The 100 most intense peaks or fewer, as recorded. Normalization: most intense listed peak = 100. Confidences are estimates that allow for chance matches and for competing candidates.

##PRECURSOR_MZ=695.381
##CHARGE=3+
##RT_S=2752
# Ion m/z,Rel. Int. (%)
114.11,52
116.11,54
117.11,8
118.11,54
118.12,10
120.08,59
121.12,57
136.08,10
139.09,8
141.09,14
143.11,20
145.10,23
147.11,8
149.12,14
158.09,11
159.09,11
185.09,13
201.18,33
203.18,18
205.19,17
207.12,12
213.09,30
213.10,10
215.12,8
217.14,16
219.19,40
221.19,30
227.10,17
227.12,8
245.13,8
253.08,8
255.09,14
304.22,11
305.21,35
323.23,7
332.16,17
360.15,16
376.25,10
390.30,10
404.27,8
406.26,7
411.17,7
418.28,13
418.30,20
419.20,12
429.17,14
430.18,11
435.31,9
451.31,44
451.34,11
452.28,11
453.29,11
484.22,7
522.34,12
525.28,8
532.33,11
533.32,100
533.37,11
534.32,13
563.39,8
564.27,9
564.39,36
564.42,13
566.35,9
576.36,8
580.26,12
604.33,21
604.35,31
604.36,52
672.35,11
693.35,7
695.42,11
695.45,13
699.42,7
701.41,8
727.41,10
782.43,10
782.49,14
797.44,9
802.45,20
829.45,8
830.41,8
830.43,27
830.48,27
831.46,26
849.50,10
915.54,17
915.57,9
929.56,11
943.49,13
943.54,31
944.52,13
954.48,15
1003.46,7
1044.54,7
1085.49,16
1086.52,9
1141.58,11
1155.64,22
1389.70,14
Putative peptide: (+304.21)-LDAPELPDFSMLK(+304.21)
Estimated confidence: 99%
Runners-up: none close
Calculated mass: 2083.1485 Da
Explained intensity: 38%
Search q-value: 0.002
Measured neutral mass: 2083.121 Da
Explained peaks:
451.31 → y1
564.39 → y2
929.56 → y5
418.30 → b1
533.32 → b2
604.36 → b3
701.41 → b4
943.54 → b6
1389.70 → b10
390.30 → a1
576.36 → a3
915.54 → a6
332.16 → int SML
360.15 → int PDF
305.21 → whole tag
114.11 → reporter ion
116.11 → reporter ion
117.11 → reporter ion
118.11 → reporter ion
118.12 → reporter ion
121.12 → reporter ion
534.32 → b2 iso1

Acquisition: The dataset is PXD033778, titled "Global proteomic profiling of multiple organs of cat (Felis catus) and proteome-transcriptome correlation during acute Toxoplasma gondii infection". The origin of the sample is Felis catus. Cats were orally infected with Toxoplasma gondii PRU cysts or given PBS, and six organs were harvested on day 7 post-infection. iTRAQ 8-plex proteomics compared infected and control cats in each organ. Sample details: time: 7 days post-infection. Proteins were subjected to digestion with trypsin. Instrument used: TripleTOF 5600.